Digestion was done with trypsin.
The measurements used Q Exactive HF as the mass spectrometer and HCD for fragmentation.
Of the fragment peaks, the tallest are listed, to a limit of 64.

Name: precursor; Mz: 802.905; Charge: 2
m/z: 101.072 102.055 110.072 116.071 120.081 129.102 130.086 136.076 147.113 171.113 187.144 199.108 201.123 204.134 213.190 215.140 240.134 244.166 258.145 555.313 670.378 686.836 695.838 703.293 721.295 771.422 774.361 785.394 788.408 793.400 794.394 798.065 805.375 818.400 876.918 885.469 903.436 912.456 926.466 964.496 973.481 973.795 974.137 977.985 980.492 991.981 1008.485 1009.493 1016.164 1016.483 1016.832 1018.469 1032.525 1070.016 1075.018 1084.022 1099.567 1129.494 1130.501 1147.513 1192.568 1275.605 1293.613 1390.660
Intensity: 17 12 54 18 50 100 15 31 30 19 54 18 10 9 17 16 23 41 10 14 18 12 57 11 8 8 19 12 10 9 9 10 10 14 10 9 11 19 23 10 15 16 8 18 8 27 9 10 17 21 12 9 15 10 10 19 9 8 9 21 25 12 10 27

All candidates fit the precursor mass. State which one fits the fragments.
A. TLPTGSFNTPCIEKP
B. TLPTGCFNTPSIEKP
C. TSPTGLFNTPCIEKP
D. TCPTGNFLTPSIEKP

B, peptide TLPTGCFNTPSIEKP.

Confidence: confident
Fragment annotation:
695.84,y13 2+
187.14,a2
120.08,immonium F
244.17,y2
1390.66,y13
1192.57,y11
670.38,y6
116.07,y1
215.14,b2
555.31,y5-H2O
686.84,y13-H2O 2+
102.06,immonium E
1275.61,y12-H2O
1293.61,y12
794.39,prec-NH3 2+
885.47,y8
771.42,y7